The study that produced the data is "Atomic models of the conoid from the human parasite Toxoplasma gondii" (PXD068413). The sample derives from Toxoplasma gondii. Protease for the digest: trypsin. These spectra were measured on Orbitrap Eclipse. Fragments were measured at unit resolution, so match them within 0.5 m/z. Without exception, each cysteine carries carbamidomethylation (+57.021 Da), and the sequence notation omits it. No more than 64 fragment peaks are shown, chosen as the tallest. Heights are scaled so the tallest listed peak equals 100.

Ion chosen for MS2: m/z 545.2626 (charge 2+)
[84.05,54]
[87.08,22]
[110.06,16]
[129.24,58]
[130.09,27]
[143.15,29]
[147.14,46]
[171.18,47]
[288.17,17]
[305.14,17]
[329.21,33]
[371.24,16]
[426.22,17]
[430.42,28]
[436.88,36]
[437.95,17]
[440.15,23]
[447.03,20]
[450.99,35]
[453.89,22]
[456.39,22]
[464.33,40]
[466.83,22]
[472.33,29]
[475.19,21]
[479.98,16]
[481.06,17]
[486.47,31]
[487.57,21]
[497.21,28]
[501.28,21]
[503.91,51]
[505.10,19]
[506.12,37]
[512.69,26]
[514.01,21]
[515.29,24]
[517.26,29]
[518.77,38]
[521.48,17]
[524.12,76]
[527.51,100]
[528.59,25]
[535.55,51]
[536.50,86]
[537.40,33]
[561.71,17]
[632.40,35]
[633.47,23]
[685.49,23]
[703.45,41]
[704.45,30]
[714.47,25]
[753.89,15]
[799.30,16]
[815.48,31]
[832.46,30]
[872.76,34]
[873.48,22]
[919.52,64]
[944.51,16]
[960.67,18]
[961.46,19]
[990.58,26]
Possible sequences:
1. VASEASDTPGR, probability 0.99
Elemental formula: C43H72N14O19
Theoretical neutral mass: 1088.5098 Da
Explained intensity: 21%
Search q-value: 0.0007
Protein match: Myosin heavy chain, putative (TGME49_208370, S8FC47)
Organism: Toxoplasma gondii
Assignments: 329.21 (y3 +PGR), 430.42 (y4 +T), 632.40 (y6 +SD), 703.45 (y7 +A), 832.46 (y8 +E), 919.52 (y9 +S), 990.58 (y10 +A), 171.18 (b2 +VA), 143.15 (a2), 536.50 (prec-H2O++)